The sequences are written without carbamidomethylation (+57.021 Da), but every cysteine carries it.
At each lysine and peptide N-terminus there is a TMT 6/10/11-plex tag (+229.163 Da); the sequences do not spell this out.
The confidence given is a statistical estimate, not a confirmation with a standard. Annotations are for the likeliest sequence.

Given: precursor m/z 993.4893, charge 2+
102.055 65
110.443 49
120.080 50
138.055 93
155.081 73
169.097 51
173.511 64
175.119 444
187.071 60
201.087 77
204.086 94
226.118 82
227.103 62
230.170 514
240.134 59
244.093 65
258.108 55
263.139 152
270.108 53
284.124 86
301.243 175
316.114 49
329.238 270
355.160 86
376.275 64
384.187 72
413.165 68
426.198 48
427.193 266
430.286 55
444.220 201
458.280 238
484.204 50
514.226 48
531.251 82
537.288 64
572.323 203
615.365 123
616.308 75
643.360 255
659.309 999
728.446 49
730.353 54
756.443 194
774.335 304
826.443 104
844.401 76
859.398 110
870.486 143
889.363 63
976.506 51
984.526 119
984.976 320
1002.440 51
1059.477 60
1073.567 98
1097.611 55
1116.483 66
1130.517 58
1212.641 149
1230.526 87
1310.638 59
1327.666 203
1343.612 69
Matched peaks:
175.119 y1
444.220 y4
531.251 y5
659.309 y7
774.335 y8
889.363 y9
1002.440 y10
1116.483 y11
1230.526 y12
1343.612 y13
329.238 b1
458.280 b2
572.323 b3
643.360 b4
756.443 b5
870.486 b6
984.526 b7
1097.611 b8
1212.641 b9
1327.666 b10
427.193 y4-NH3
514.226 y5-NH3
1310.638 b10-NH3
301.243 a1
430.286 a2
615.365 a4
728.446 a5
984.976 precursor-NH3++
155.081 int(PG)
244.093 int(EN)
270.108 int(PGD)
102.055 Imm-E
230.170 cleaved tag
Assignment: VENALNNLDDGASPGDR
Match probability: 0.99
Mods: only the fixed ones | Chemical formula: C78[13C]4H133N24[15N]O32 | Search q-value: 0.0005 | Organism: Homo sapiens | Measured neutral mass: 1984.964 Da | Residues the ladder does not order: G11-A12, P14-D16

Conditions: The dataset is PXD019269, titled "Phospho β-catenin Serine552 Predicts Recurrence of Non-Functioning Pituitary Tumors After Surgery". The sample material stems from Homo sapiens. Digestion: trypsin. The spectra come from LTQ Orbitrap, and fragmentation was by HCD.